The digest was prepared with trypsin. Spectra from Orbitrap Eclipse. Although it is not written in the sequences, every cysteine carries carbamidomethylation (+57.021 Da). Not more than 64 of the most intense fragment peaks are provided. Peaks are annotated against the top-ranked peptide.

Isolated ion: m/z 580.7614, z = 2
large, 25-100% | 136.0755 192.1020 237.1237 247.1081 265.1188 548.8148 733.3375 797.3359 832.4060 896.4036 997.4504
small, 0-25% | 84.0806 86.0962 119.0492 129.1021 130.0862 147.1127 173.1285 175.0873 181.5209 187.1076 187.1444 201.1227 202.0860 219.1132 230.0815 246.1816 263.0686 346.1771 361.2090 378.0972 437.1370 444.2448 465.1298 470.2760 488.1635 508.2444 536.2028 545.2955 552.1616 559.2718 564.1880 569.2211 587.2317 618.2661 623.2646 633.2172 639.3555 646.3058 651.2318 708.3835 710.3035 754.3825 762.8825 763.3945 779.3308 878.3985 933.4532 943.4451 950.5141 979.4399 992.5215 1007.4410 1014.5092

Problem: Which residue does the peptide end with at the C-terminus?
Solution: The residue is lysine (K).

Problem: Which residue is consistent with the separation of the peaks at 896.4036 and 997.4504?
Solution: With a residue mass of 101.0477, threonine (T) matches the gap of 101.0468.

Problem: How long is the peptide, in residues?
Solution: 10 residues.

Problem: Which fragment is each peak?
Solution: 147.11 y1 | 246.18 y2 | 361.21 y3 | 508.24 y4 | 710.30 y6 | 797.34 y7 | 896.40 y8 | 997.45 y9 | 265.12 b2 | 129.10 y1-18 | 130.09 y1-17 | 444.24 y4-64 | 559.27 y5-64 | 646.31 y6-64 | 733.34 y7-64 | 779.33 y7-18 | 832.41 y8-64 | 878.40 y8-18 | 933.45 y9-64 | 979.44 y9-18 | 247.11 b2-18 | 346.18 b3-18 | 237.12 a2 | 173.13 internal-TV-28 | 187.11 internal-VS | 201.12 internal-TV | 263.07 internal-DM[+15.9949] | 378.10 internal-DM[+15.9949]D | 437.14 internal-SSDM[+15.9949] | 465.13 internal-SDM[+15.9949]D | 84.08 immonium K-17 | 136.08 immonium Y

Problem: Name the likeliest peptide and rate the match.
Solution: YTVSSDM[+15.9949]DVK
Estimated probability: 99%
Other contenders: none

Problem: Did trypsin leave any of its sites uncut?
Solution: No missed cleavages.

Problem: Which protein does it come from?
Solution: Ribosomal protein RPL27 (TGRH88_068330, A0A7J6K221), residues 84 to 93.